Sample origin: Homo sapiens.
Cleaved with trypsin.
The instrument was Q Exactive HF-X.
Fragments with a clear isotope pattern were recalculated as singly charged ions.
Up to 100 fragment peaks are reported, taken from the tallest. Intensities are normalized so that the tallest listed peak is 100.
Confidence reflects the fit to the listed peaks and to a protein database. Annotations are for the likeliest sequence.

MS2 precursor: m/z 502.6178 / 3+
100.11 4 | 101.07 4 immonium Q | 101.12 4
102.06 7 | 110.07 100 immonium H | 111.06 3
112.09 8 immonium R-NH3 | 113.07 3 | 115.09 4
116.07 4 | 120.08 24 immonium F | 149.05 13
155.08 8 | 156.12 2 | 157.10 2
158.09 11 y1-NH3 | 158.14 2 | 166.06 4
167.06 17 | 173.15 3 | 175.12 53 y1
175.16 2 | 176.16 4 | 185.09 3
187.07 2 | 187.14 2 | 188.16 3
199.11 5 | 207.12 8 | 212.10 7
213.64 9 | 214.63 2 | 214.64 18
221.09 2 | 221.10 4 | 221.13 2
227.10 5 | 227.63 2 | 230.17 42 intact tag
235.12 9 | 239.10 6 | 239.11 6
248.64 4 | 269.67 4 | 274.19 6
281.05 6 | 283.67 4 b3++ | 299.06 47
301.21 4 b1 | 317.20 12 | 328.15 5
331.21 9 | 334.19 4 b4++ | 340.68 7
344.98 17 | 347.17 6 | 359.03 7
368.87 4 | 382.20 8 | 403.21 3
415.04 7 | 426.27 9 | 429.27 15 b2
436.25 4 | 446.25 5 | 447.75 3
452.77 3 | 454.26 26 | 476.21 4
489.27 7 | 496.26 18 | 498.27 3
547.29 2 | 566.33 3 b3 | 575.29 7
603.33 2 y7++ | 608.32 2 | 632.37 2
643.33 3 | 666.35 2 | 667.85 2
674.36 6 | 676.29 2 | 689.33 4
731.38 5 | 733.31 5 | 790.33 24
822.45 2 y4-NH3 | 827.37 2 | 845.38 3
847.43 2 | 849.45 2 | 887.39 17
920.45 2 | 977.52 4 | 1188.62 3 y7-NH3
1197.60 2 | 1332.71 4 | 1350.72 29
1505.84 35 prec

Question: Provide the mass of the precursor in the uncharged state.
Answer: 1504.832 Da, which is the difference m/z − 1.00728 multiplied by 3.

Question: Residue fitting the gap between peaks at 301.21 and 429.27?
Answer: Observed difference: 128.06. Matching residue: glutamine (Q). Residue mass: 128.06.

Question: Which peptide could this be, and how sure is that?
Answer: [TMT6plex]-AQHTFC[Carbamidomethyl]K[TMT6plex]R [0.85]; anything else [0.15]

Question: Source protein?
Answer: Centromere protein V (CENPV, Q7Z7K6), residues 211 to 218.